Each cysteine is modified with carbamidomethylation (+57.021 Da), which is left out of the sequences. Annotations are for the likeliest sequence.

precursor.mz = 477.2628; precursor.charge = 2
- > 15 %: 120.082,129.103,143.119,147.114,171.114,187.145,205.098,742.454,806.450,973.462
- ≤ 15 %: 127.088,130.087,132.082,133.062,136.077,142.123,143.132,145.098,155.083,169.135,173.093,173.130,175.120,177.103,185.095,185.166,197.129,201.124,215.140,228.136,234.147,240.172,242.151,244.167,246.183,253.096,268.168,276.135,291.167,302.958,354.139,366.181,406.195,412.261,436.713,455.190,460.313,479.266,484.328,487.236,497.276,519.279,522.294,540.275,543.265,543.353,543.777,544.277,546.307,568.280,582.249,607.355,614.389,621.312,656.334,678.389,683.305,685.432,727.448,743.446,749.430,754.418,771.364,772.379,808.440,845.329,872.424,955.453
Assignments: immonium F = 120.08; y1-H2O = 129.10; y1-NH3 = 130.09; y1 = 147.11; a2 = 177.10; b2 = 205.10; y2 = 246.18; b3 = 276.14; y4 = 460.31; y5-CH4SO = 543.35; y5 = 607.36; y6-CH4SO = 614.39; y6 = 678.39; y7-CH4SO = 685.43; y8-CH4SO = 742.45; y7 = 749.43; y8 = 806.45
Best hit: FGAAM[Oxidation]TLVK
How sure: 0.99
Alternatives: -
Modified residues: oxidation on M5; Calculated monoisotopic mass: 952.5052 Da; Precursor error: +6.1 ppm; Matched intensity: 48%; Taxon: Arabidopsis thaliana; Observed mass: 952.511 Da

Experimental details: Material from Arabidopsis thaliana was analysed. The proteins had been digested by trypsin. Data acquired on Q Exactive.